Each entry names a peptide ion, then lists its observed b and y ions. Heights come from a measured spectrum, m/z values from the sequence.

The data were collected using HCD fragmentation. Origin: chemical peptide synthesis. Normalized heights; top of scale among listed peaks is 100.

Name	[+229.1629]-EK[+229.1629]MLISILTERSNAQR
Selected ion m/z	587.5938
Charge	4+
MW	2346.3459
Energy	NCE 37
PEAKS
580.859 100% = b6²⁺; 175.119 74% = y1; 480.801 45% = b4²⁺; 637.401 40% = b7²⁺; 537.343 36% = b5²⁺; 725.085 30% = b15³⁺; 366.199 29% = y6²⁺; 424.259 25% = b3²⁺
575.290 25% = y5; 694.386 24% = y12²⁺; 658.720 19% = b13³⁺; 358.739 17% = b2²⁺; 682.399 13% = b14³⁺; 693.943 13% = b8²⁺; 303.178 11% = y2; 359.213 10% = b1
637.844 10% = y11²⁺; 591.695 9% = b11³⁺; 663.721 9% = y15³⁺; 750.928 9% = y13²⁺; 488.258 8% = y4; 816.448 8% = y14²⁺; 374.215 6% = y3; 594.328 6% = y10²⁺
744.467 6% = b9²⁺; 481.244 3% = y8²⁺; 808.989 3% = b10²⁺; 430.720 2% = y7²⁺
//

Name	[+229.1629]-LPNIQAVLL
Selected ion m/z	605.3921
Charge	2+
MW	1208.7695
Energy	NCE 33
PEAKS
554.350 100% = b3; 866.530 81% = b6; 667.434 50% = b4; 245.186 40% = y2; 965.598 39% = b7; 795.493 29% = b5; 867.530 26% = y8; 343.254 20% = b1
344.254 4% = y3; 132.102 3% = y1; 1078.682 1% = b8
//

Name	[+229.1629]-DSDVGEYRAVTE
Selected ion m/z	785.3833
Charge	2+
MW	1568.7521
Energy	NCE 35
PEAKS
547.256 100% = b3; 832.389 67% = b6; 738.378 60% = y6; 1023.511 53% = y9; 345.197 37% = b1; 576.280 35% = b8²⁺; 646.325 23% = b4; 703.346 22% = b5
249.108 21% = y2; 1225.570 21% = y11; 711.857 19% = b11²⁺; 661.333 17% = b10²⁺; 611.799 13% = b9²⁺; 924.442 13% = y8; 432.229 8% = b2; 995.452 7% = b7
1138.537 5% = y10; 148.060 4% = y1; 575.315 3% = y5; 348.177 2% = y3; 867.421 2% = y7
//

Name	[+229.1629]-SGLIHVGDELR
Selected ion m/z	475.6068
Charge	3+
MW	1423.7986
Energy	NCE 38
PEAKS
487.308 100% = b3; 600.392 74% = b4; 589.294 47% = y5; 688.362 34% = y6; 288.203 31% = y2; 374.224 28% = b2; 417.246 24% = y3; 175.119 22% = y1
369.229 12% = b5²⁺; 825.421 8% = y7; 413.214 6% = y7²⁺; 317.202 4% = b1; 504.787 4% = b8²⁺; 532.273 3% = y4; 737.451 2% = b5
//

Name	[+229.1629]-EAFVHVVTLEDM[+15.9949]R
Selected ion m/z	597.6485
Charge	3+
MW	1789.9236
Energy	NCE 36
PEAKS
676.387 100% = b4; 407.226 80% = b5²⁺; 577.318 43% = b3; 456.761 18% = b6²⁺; 322.154 14% = y2; 879.424 12% = y7; 780.356 10% = y6; 430.250 8% = b2
813.446 8% = b5; 978.492 5% = y8; 175.119 4% = y1; 506.295 4% = b7²⁺; 556.819 3% = b8²⁺; 679.308 3% = y5; 359.213 2% = b1; 437.181 2% = y3
566.224 2% = y4; 735.396 2% = b11²⁺
//

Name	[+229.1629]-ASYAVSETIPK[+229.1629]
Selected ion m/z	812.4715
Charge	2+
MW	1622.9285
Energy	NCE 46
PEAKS
622.340 100% = b4; 473.328 99% = y2; 551.303 80% = b3; 388.239 76% = b2; 301.207 56% = b1; 721.408 36% = b5; 376.276 32% = y1; 808.440 23% = b6
937.483 17% = b7; 1038.531 5% = b8; 586.413 3% = y3; 687.460 1% = y4
//

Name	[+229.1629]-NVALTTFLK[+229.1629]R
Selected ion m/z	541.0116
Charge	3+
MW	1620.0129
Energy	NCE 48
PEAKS
514.319 100% = b3; 443.282 83% = b2; 344.213 82% = b1; 175.119 75% = y1; 627.403 31% = b4; 728.450 12% = b5; 994.625 9% = y6; 792.529 6% = y4
829.498 6% = b6; 893.577 6% = y5; 1107.709 6% = y7; 532.377 5% = y2; 396.768 4% = y4²⁺; 497.816 4% = y6²⁺; 554.358 4% = y7²⁺; 589.877 4% = y8²⁺
1178.746 4% = y8; 447.292 3% = y5²⁺; 639.411 3% = y9²⁺; 645.461 3% = y3; 723.958 3% = b9²⁺; 266.692 2% = y2²⁺; 323.234 2% = y3²⁺; 1089.651 2% = b8
//

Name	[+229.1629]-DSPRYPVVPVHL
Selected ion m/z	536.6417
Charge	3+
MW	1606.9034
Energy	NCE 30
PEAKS
670.382 100% = b10²⁺; 572.322 29% = b8²⁺; 269.161 25% = y2; 620.848 23% = b9²⁺; 522.787 6% = b7²⁺; 343.195 4% = b4²⁺; 345.197 4% = b1; 465.282 3% = y4
424.727 2% = b5²⁺; 632.364 2% = y11²⁺; 738.912 2% = b11²⁺; 1143.636 1% = b8
//

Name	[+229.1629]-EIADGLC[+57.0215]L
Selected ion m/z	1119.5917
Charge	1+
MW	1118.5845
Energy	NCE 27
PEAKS
658.361 100% = b4; 828.466 60% = b6; 472.297 31% = b2; 988.497 29% = b7; 543.334 27% = b3; 359.213 21% = b1; 715.382 20% = b5; 292.133 4% = y2
761.386 4% = y7; 648.302 1% = y6
//

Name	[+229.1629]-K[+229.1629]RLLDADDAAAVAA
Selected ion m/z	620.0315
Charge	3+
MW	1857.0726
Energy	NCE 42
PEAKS
693.411 100% = b8²⁺; 728.930 38% = b9²⁺; 542.866 33% = b5²⁺; 635.898 24% = b7²⁺; 764.448 24% = b10²⁺; 161.092 17% = y2; 799.967 5% = b11²⁺; 372.268 4% = b2²⁺
485.352 3% = b4²⁺; 578.384 3% = b6²⁺; 428.810 1% = b3²⁺
//

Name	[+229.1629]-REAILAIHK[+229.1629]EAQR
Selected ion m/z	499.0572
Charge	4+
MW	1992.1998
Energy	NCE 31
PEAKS
498.824 100% = b7²⁺; 442.282 14% = b6²⁺; 540.671 14% = b10³⁺; 607.037 14% = b12³⁺
//

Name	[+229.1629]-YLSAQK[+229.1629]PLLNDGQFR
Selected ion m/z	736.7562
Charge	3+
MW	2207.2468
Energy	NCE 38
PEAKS
792.445 100% = b5; 393.234 91% = b1; 506.318 50% = b2; 708.912 49% = y10²⁺; 593.350 47% = b3; 664.387 47% = b4; 851.976 19% = y13²⁺; 1416.816 19% = y10
908.518 12% = y14²⁺; 1017.575 9% = b14²⁺; 808.460 8% = y12²⁺; 507.267 7% = y4; 1059.558 6% = y9; 772.941 4% = y11²⁺; 175.119 3% = y1; 530.283 2% = y9²⁺
680.424 2% = b8²⁺
//

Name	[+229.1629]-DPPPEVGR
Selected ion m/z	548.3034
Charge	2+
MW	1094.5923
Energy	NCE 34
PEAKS
345.197 100% = b1; 751.410 73% = y7; 331.209 17% = y3; 765.398 10% = b5; 175.119 7% = y1; 376.208 4% = y7²⁺; 442.250 4% = b2; 557.304 3% = y5
327.682 2% = y6²⁺; 654.357 2% = y6; 864.466 2% = b6; 232.140 1% = y2; 921.488 1% = b7
//

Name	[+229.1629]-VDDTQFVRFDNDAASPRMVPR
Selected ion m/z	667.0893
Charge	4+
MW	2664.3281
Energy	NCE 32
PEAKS
492.774 100% = y9²⁺; 607.309 52% = y11²⁺; 175.119 48% = y1; 726.870 48% = b10²⁺; 841.405 43% = b12²⁺; 272.172 38% = y2; 559.292 38% = b3; 703.022 33% = y18³⁺
664.822 19% = y12²⁺; 788.399 19% = b5; 444.266 14% = b2; 660.340 14% = b4; 329.239 10% = b1; 502.281 10% = y4; 595.822 10% = b8²⁺; 741.364 10% = y19³⁺
876.923 10% = b13²⁺; 912.442 10% = b14²⁺; 378.221 5% = y6²⁺; 421.737 5% = y7²⁺; 669.356 5% = b9²⁺; 722.026 5% = b17³⁺; 783.891 5% = b11²⁺; 798.729 5% = b19³⁺
//